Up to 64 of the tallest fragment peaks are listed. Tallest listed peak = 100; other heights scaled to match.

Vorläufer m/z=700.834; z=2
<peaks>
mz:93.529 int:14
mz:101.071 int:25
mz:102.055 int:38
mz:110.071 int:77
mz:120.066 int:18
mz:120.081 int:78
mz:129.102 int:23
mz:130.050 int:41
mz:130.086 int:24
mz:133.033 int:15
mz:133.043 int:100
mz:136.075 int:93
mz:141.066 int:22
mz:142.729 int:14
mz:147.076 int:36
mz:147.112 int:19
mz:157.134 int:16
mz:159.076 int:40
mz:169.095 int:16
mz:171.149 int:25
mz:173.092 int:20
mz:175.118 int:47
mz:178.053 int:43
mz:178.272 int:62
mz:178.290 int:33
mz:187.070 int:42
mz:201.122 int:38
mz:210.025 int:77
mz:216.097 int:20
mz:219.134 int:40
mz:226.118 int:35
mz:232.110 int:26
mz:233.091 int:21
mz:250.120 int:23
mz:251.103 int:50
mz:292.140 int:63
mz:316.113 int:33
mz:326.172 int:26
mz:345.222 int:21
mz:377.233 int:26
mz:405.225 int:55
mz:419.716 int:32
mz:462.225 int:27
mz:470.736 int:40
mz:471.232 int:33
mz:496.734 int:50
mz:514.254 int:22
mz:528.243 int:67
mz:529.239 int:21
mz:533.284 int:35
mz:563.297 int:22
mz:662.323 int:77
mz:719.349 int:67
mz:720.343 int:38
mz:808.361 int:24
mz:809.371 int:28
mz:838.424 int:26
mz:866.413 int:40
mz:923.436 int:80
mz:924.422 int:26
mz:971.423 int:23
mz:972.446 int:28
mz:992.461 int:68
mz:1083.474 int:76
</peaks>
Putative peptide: PGHLQEGFGC(cam)VVT - confident, 99%
Modified residues: carbamidomethylation on C10
Calculated monoisotopic mass: 1399.6554 Da
Bonds covered: 10 of 12
Source protein: SERPINE1 mRNA-binding protein 1 (SERBP1, Q8NC51)
Taxon: Homo sapiens
Cleavage: one end was not made by the enzyme
Stretches of unproven order: P1-H3
Fragment ions:
- 120.066: y1
- 219.134: y2
- 292.140: b3
- 405.225: b4
- 533.284: b5
- 662.323: b6
- 719.349: b7
- 866.413: b8
- 923.436: b9
- 462.225: b9++
- 1083.474: b10
- 102.055: y1-H2O
- 201.122: y2-H2O
- 377.233: a4
- 838.424: a8
- 101.071: imm. Q
- 110.071: imm. H
- 120.081: imm. F
- 133.043: imm. C(cam)

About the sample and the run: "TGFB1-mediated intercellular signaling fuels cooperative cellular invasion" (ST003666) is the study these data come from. In terms of species, the sample is from Homo sapiens. Sample conditions: material: conditioned medium; strain: leader subpopulation. Digestion enzyme: trypsin. Peptides were fragmented with HCD and the spectra were recorded on Thermo Orbitrap Fusion Lumos Tribrid.